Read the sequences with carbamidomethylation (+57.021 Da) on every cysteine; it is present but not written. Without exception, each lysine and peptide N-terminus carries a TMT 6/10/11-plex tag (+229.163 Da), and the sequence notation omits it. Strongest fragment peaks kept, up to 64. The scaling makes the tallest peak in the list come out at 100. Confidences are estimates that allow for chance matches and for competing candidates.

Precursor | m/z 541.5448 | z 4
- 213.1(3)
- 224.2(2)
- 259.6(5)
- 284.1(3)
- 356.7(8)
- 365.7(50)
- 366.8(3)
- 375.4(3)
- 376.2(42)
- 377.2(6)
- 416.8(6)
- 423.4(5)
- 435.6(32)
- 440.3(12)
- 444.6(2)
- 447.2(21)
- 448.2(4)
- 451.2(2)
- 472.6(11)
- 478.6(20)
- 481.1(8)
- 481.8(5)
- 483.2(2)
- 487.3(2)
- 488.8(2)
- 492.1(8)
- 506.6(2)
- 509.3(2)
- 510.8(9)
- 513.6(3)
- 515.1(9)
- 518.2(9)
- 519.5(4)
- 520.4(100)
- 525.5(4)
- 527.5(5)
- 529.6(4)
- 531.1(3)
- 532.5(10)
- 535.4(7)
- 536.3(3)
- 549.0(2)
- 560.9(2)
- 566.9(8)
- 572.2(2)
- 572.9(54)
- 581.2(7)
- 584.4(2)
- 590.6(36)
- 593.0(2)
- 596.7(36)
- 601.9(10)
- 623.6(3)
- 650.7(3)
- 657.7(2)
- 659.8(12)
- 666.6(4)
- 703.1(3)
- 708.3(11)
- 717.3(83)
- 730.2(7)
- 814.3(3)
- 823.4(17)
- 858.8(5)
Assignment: MLGGDEEKDPDAAK, 0.99
Mods: only the fixed ones
Error: +0.1 ppm
Bond coverage: 8 of 13
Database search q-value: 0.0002
Protein match: Complexin-1 (Cplx1, P63040)
Neutral mass: 2162.150 Da
Order not shown by the fragments: M1-G3, G4-D5, P10-D11
Fragment matches:
- 213.1(3) <unassigned>
- 224.2(2) <unassigned>
- 259.6(5) <unassigned>
- 284.1(3) <unassigned>
- 356.7(8) <unassigned>
- 365.7(50) <y5^2>
- 366.8(3) <unassigned>
- 375.4(3) <unassigned>
- 376.2(42) <y1>
- 377.2(6) <y1 iso1>
- 416.8(6) <unassigned>
- 423.4(5) <unassigned>
- 435.6(32) <unassigned>
- 440.3(12) <unassigned>
- 444.6(2) <unassigned>
- 447.2(21) <y2>
- 448.2(4) <y2 iso1>
- 451.2(2) <unassigned>
- 472.6(11) <unassigned>
- 478.6(20) <unassigned>
- 481.1(8) <b7^2>
- 481.8(5) <unassigned>
- 483.2(2) <unassigned>
- 487.3(2) <unassigned>
- 488.8(2) <unassigned>
- 492.1(8) <unassigned>
- 506.6(2) <unassigned>
- 509.3(2) <unassigned>
- 510.8(9) <unassigned>
- 513.6(3) <unassigned>
- 515.1(9) <unassigned>
- 518.2(9) <y3>
- 519.5(4) <unassigned>
- 520.4(100) <unassigned>
- 525.5(4) <unassigned>
- 527.5(5) <unassigned>
- 529.6(4) <unassigned>
- 531.1(3) <b3>
- 532.5(10) <unassigned>
- 535.4(7) <unassigned>
- 536.3(3) <unassigned>
- 549.0(2) <unassigned>
- 560.9(2) <unassigned>
- 566.9(8) <unassigned>
- 572.2(2) <unassigned>
- 572.9(54) <unassigned>
- 581.2(7) <unassigned>
- 584.4(2) <unassigned>
- 590.6(36) <unassigned>
- 593.0(2) <unassigned>
- 596.7(36) <unassigned>
- 601.9(10) <y7^2>
- 623.6(3) <unassigned>
- 650.7(3) <unassigned>
- 657.7(2) <unassigned>
- 659.8(12) <b8^2>
- 666.6(4) <unassigned>
- 703.1(3) <b5>
- 708.3(11) <b9-H2O^2>
- 717.3(83) <b9^2>
- 730.2(7) <unassigned>
- 814.3(3) <unassigned>
- 823.4(17) <b11^2>
- 858.8(5) <b12^2>

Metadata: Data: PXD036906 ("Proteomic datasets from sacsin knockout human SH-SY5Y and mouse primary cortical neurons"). Species sampled: Mus musculus. Peptides were generated by digestion with trypsin. Fragmented using CID. MS2 resolution: low (0.5 m/z tolerance).